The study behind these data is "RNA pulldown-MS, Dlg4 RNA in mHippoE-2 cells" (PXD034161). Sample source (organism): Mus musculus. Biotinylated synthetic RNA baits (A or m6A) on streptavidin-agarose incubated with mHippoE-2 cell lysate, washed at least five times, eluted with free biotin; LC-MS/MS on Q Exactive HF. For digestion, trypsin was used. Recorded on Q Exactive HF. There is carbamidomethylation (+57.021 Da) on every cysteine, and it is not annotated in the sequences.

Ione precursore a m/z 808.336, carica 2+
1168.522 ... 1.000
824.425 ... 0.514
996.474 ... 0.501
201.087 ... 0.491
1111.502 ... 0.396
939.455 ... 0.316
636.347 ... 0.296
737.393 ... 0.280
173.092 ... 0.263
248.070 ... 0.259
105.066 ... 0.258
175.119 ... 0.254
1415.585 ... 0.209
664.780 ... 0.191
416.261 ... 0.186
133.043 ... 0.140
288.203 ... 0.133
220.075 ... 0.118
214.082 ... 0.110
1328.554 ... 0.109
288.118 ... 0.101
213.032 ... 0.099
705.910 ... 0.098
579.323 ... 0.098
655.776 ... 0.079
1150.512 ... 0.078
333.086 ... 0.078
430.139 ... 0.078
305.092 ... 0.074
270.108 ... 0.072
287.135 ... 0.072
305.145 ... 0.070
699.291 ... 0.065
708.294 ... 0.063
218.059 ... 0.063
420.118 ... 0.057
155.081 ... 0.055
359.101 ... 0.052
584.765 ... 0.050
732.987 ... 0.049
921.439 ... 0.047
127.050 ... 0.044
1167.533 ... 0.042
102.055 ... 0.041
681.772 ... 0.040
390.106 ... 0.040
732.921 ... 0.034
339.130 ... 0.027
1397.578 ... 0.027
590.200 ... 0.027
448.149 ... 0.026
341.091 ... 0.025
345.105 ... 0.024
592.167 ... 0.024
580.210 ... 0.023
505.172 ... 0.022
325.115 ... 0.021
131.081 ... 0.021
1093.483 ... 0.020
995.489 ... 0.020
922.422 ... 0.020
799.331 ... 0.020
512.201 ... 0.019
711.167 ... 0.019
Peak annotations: no assignments
Candidate peptides: unidentified
Measured neutral mass: 1614.657 Da